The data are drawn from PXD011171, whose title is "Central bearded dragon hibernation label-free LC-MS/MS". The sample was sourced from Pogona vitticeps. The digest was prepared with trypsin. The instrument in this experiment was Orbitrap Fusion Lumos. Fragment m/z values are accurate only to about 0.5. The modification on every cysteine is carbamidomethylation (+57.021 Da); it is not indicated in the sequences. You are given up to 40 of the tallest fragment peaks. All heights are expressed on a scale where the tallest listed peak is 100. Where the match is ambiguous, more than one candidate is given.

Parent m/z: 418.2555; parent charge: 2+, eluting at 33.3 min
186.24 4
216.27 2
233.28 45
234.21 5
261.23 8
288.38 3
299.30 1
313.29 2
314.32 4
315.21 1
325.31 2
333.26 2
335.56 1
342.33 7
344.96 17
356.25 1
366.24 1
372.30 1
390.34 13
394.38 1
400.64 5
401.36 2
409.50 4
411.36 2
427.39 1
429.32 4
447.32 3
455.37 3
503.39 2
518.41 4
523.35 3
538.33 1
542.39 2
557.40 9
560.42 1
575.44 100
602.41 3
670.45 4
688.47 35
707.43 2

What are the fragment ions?
y2 +SK 234.21, y3 +V 333.26, y4 +G 390.34, y5 +K 518.41, y6 +G 575.44, y6(2+) 288.38, y7 +L 688.47, y7(2+) 344.96, b2 +FL 261.23, b5 +GKG 503.39, b6 +V 602.41, y6-H2O 557.40, y7-H2O 670.45, b4-NH3 429.32, a2 233.28, prec-H2O(2+) 409.50

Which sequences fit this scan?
{"FLGKGVSK": 0.99}

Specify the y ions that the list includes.
y2, y3, y4, y5, y6 and y7.

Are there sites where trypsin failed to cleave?
1 (after K4).